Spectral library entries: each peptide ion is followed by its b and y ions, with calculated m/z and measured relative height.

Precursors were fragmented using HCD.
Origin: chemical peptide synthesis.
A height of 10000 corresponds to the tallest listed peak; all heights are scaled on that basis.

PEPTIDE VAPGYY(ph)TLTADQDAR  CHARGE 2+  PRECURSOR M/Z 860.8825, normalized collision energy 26
```text
246.156 300 = y2
489.242 200 = y4
604.269 200 = y5
675.306 300 = y6
775.830 10000 = y13++
811.348 400 = y14++
889.437 100 = y8
990.485 200 = y9
1233.515 200 = y10
1453.599 100 = y12
```

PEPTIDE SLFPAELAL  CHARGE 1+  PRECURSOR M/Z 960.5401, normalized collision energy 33
```text
132.102 364 = y1
201.123 7817 = b2
203.139 2181 = y2
316.223 728 = y3
348.192 4546 = b3
516.282 1455 = b5
613.356 10000 = y6
645.324 3818 = b6
758.408 1455 = b7
760.424 2000 = y7
829.445 182 = b8
```

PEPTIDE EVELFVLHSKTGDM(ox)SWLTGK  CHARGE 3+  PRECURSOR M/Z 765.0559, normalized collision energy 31
```text
147.113 1899 = y1
204.134 4299 = y2
229.118 7998 = b2
305.182 7100 = y3
358.161 6699 = b3
418.266 2800 = y4
471.245 2300 = b4
556.258 300 = y10++
604.345 400 = y5
618.313 1200 = b5
620.306 500 = y11++
663.822 2600 = y12++
691.377 1801 = y6
717.382 400 = b6
728.378 400 = b13++
732.351 8999 = y13++
788.893 7202 = y14++
838.413 8901 = y7
911.961 10000 = y16++
953.440 400 = y8
968.503 6201 = y17++
1010.461 2200 = y9
1033.025 7798 = y18++
1111.509 2700 = y10
1239.604 1000 = y11
1326.636 2200 = y12
1463.695 500 = y13
```

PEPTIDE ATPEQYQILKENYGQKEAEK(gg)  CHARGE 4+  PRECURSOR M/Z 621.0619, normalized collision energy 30
```text
173.092 9102 = b2
240.129 200 = y5+++
261.156 5601 = y1
390.198 800 = y2
423.719 300 = y6++
452.230 200 = y7++
461.235 1100 = y3
517.599 100 = y12+++
533.762 300 = y8++
590.278 400 = y4
590.783 300 = y9++
631.323 200 = b16+++
651.340 1300 = b11++
652.334 300 = y15+++
655.305 400 = y10++
674.337 700 = b17+++
695.020 200 = y16+++
718.373 1000 = y5
719.352 2800 = y11++
738.034 200 = y17+++
741.031 200 = b19+++
770.385 10000 = y18+++
775.894 2000 = y12++
832.436 1100 = y13++
846.432 800 = y6
896.465 900 = y14++
903.453 1899 = y7
946.481 200 = b16++
977.997 1700 = y15++
1042.026 1700 = y16++
1066.516 600 = y8
1106.548 800 = y17++
1180.559 400 = y9
1309.602 300 = y10
1437.697 200 = y11
```

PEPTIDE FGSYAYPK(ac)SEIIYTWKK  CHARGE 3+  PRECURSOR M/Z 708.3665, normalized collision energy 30
```text
147.113 500 = y1
205.097 2800 = b2
275.208 700 = y2
292.129 1400 = b3
461.287 700 = y3
526.230 400 = b5
562.335 800 = y4
584.324 100 = y9++
669.377 300 = y10++
689.293 400 = b6
717.903 10000 = y11++
725.398 1700 = y5
799.435 3401 = y12++
834.953 700 = y13++
838.482 1400 = y6
916.485 200 = y14++
951.566 700 = y7
960.001 300 = y15++
988.512 400 = y16++
1080.609 400 = y8
1167.641 1600 = y9
1172.526 100 = b10
1337.746 300 = y10
1434.799 1700 = y11
1597.862 100 = y12
```

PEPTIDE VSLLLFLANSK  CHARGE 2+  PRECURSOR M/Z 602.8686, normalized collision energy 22
```text
147.113 300 = y1
187.108 2000 = b2
234.145 800 = y2
300.192 2100 = b3
348.188 3201 = y3
413.276 4500 = b4
419.225 3301 = y4
453.276 200 = y8++
509.818 1700 = y9++
526.360 2900 = b5
532.309 3301 = y5
673.428 1200 = b6
679.377 9600 = y6
786.512 1100 = b7
792.461 10000 = y7
857.549 1200 = b8
905.545 4700 = y8
1018.630 2200 = y9
1105.662 1200 = y10
```

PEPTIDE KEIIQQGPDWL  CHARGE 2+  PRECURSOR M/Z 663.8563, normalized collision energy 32
```text
132.102 1500 = y1
258.145 1300 = b2
318.181 2200 = y2
371.229 3201 = b3
399.229 300 = b7++
484.313 3301 = b4
530.261 1300 = y4
587.282 1500 = y5
598.309 700 = b10++
612.372 1700 = b5
715.341 900 = y6
740.430 2100 = b6
797.452 2100 = b7
843.400 700 = y7
894.504 300 = b8
956.484 200 = y8
1009.531 10000 = b9
1195.611 1000 = b10
```